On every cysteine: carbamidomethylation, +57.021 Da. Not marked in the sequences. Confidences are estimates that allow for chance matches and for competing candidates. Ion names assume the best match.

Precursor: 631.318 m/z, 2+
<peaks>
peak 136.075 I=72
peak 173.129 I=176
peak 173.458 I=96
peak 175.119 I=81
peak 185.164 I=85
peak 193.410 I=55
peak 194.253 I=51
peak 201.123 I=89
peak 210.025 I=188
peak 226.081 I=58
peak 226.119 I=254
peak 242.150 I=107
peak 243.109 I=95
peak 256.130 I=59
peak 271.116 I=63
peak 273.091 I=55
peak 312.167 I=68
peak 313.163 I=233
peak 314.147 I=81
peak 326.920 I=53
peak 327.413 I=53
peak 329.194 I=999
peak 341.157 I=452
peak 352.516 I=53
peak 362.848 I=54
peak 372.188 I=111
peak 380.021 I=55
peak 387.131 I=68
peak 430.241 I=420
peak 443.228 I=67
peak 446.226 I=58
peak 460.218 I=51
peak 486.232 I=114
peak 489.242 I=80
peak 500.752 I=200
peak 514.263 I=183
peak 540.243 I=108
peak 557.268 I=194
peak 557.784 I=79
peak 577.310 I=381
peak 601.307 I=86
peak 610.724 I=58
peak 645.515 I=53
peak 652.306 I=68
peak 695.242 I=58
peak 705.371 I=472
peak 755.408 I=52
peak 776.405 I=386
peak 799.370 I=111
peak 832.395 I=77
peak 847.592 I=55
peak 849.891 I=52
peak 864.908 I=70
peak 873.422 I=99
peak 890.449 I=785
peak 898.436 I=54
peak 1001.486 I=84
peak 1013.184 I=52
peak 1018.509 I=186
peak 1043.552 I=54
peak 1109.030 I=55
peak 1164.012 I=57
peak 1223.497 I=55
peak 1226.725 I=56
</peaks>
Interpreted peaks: 175.119 (y1), 329.194 (y3), 430.241 (y4), 577.310 (y5), 705.371 (y6), 776.405 (y7), 890.449 (y8), 1018.509 (y9), 372.188 (b3), 486.232 (b4), 557.268 (b5), 832.395 (b7), 312.167 (y3-NH3), 873.422 (y8-NH3), 1001.486 (y9-NH3), 500.752 (y9-H2O++), 557.784 (y10-NH3++), 226.119 (b2-H2O), 540.243 (b5-NH3), 242.150 (internal LQ), 243.109 (internal QN), 256.130 (internal TPG), 314.147 (internal QNA)
Rank 1: [Carbamyl]-SLQNAQFTPGR
Probability correct: 0.90
PTMs: carbamylation on the N-terminus; Calculated monoisotopic mass: 1260.6211 Da; Explained intensity: 61%; Backbone bonds with an ion: 8 of 10; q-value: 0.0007; From protein: Hydrogenase, group 3, VhuG subunit (cbdbA596, A0A916KM36); Organism: Dehalococcoides mccartyi; Neutral mass: 1260.621 Da; Stretches of unproven order: S1-L2, P9-G10

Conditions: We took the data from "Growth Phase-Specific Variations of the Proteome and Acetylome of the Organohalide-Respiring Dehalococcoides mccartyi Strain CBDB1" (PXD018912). Sample origin: Dehalococcoides mccartyi CBDB1. Experimental condition: strain: CBDB1; material: cells; medium: carbonate-buffered synthetic medium with acetate, hydrogen and 1,2,3-trichlorobenzene. Enzyme used for proteolysis: trypsin.